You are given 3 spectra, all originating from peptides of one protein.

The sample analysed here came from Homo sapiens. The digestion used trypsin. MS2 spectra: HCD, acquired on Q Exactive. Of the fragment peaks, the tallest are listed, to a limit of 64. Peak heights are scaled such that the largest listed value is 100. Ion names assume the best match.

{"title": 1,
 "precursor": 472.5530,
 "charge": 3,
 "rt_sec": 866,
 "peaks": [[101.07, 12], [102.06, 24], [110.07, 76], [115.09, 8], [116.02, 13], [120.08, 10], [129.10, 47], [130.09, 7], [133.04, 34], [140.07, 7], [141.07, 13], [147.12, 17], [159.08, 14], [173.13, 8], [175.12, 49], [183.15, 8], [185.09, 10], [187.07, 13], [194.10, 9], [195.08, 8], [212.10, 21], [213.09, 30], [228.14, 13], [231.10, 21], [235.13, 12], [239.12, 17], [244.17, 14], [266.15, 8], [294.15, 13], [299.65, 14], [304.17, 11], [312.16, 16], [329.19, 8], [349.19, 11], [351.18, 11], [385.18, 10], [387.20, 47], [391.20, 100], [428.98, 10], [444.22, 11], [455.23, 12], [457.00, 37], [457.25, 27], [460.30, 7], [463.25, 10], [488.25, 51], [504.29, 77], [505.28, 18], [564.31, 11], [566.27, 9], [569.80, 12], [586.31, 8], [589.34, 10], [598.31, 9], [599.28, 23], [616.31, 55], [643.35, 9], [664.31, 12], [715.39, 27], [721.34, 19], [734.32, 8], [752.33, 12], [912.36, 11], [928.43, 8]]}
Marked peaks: y1 +R at 175.12, y2 +E at 304.17, y3 +S at 391.20, y4 +L at 504.29, y5 +C[Carbamidomethyl] at 664.31, y6 +G at 721.34, b5 at 566.27, b7 +EG at 752.33, b8 +C[Carbamidomethyl] at 912.36, b7-18 at 734.32, Imm-E at 102.06, Imm-H at 110.07, Imm-C(cam) at 133.04
Best hit: TPHTEEGC[Carbamidomethyl]LSER
Match probability: 99%
Not ruled out: n/a

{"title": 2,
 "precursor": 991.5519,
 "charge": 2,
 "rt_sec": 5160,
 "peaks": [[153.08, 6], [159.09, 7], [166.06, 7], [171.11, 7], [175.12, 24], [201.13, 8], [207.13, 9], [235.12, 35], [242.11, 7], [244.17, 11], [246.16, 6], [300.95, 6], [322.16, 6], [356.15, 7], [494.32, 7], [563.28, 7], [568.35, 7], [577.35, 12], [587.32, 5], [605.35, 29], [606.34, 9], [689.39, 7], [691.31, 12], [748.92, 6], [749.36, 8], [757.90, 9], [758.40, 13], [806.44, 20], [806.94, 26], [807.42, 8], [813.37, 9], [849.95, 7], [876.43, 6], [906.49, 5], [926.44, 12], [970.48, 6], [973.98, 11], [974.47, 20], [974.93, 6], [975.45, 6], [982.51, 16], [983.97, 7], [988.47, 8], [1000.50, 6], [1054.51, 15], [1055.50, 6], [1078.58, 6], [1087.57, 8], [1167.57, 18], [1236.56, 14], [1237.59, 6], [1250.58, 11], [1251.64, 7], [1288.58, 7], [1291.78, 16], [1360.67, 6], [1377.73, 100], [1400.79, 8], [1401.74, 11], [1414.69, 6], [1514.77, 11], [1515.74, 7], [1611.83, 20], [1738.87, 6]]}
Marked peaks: y1 +R at 175.12, y5 at 563.28, y7 +SY at 813.37, y8 +L at 926.44, y9 +Q at 1054.51, y12 +PLL at 1377.73, y12(2+) at 689.39, y13 +H at 1514.77, y13(2+) at 757.90, y14 +P at 1611.83, y14(2+) at 806.44, y15(2+) +S at 849.95, y16(2+) +L at 906.49, b2 +GL at 171.11, b6 at 605.35, b6-18 at 587.32, a6 at 577.35, y13(2+) isotope at 758.40, y14(2+) isotope at 806.94
Best hit: GLLSPHPLLQLSYTATDR
Match probability: 99%
Not ruled out: n/a

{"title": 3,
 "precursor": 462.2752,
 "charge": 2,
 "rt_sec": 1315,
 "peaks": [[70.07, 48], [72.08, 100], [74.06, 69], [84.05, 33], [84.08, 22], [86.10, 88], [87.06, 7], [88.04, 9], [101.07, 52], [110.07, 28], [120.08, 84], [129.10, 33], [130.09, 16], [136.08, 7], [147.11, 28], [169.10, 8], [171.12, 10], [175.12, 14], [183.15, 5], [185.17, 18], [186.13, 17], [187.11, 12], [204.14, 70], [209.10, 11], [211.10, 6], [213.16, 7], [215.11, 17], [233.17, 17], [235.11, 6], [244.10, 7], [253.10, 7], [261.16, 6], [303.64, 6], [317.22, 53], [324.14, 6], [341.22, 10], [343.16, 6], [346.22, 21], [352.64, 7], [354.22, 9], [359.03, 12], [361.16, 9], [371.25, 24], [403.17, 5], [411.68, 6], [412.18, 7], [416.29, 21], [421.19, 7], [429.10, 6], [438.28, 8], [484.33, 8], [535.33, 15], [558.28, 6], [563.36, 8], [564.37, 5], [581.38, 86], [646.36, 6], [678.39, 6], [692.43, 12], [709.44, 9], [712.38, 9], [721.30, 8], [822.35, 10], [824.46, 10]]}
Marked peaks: y1 +R at 175.12, y3 +PV at 371.25, y4 +L at 484.33, y5 +P at 581.38, y6 +Q at 709.44, y7 +D at 824.46, b2 +VD at 215.11, b3 +Q at 343.16, y3-17 at 354.22, y6-17 at 692.43, a2 at 187.11, Imm-P at 70.07, Imm-V at 72.08, Imm-Q-17 at 84.05, Imm-L/I at 86.10, Imm-D at 88.04, Imm-Q at 101.07
Best hit: VDQPLPVR
Match probability: 99%
Not ruled out: n/a

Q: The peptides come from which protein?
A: Fatty acid synthase (FASN, P49327).